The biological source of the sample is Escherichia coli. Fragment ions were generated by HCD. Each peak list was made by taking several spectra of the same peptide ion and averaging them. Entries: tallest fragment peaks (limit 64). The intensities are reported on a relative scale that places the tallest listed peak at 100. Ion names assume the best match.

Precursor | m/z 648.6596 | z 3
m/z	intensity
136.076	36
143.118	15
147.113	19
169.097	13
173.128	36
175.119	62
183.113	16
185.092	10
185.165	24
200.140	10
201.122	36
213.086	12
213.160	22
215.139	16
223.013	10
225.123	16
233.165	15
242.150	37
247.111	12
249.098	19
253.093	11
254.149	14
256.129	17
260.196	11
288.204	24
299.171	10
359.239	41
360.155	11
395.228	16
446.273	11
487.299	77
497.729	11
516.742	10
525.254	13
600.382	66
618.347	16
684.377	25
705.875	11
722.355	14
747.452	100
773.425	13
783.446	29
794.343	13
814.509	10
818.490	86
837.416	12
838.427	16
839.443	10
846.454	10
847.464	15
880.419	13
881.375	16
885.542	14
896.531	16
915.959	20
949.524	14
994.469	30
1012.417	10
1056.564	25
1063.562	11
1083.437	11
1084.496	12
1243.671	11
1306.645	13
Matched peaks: y1 175.119, y2 288.204, y3 359.239, y4 487.299, y5 600.382, y6 747.452, y7 818.490, y8 949.524, b2 201.122, b8 880.419, b2-H2O 183.113, b3-H2O 254.149, a2 173.128, internal IQ 242.150, internal HD 253.093
Peptide matches:
1) ISAVEHDQN[Deamidated]MAFIQALR: 0.99
Chemical formula: C84H134N24O27S
Theoretical neutral mass: 1942.9571 Da
Source protein: T-protein (tyrA, P07023)
Location: 240-256